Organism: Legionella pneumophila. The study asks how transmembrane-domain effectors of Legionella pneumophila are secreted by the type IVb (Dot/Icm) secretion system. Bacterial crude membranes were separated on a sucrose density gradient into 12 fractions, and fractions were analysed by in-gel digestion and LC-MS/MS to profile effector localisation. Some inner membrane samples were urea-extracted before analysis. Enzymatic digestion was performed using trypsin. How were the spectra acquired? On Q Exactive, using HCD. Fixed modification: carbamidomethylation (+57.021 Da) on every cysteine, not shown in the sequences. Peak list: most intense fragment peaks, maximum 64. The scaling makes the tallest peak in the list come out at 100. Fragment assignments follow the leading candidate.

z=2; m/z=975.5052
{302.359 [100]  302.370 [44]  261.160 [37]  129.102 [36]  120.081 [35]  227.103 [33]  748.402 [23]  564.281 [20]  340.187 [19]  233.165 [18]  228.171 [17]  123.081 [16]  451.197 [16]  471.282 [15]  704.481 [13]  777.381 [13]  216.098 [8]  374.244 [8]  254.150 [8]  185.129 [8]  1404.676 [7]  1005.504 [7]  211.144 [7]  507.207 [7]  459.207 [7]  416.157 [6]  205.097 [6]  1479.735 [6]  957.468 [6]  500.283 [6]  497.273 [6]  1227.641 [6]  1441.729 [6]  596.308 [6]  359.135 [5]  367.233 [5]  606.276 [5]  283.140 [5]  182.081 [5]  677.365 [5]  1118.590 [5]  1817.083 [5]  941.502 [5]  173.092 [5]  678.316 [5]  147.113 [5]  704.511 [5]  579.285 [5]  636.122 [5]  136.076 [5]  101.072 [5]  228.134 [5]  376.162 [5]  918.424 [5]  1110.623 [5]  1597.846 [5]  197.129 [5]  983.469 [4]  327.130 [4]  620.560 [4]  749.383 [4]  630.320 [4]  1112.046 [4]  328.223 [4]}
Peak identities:
- y3 +EM(ox)R, 451.197
- y4 +I, 564.281
- y5 +I, 677.365
- y6 +A, 748.402
- y8 +EQ, 1005.504
- y9 +I, 1118.590
- y12 +NGD, 1404.676
- b2 +FL, 261.160
- b3 +I, 374.244
- y4-CH4SO, 500.283
- y8-CH4SO, 941.502
- y13-CH4SO, 1441.729
- a2, 233.165
- Q immonium, 101.072
- F immonium, 120.081
Peptide call: FLIATNGDIEQAIIEM(ox)R 99%
Mass error: +1.6 ppm
Explained intensity: 28%
Bond coverage: 9 of 16
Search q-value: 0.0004
Organism: Legionella pneumophila
Neutral mass: 1948.996 Da
Order not fixed by the main ion series: F1-L2, A4-T5, N6-D8, E10-Q11, E15-R17